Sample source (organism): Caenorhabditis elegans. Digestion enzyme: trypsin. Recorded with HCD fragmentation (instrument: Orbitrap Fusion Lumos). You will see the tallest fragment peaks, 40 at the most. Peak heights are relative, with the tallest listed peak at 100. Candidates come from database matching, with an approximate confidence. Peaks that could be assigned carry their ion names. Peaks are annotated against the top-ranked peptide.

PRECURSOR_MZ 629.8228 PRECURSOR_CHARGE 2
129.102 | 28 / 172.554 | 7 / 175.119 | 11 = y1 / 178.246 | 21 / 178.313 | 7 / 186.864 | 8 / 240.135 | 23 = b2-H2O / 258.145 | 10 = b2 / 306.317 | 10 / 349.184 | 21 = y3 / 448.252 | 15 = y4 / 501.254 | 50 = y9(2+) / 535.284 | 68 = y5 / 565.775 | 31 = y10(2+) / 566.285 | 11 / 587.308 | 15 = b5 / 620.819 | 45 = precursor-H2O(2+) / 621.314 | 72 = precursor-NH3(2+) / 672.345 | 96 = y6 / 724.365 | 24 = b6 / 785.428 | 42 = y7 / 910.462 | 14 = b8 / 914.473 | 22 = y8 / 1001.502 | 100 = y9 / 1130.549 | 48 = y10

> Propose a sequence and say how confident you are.
KESELHSVSSR (0.99)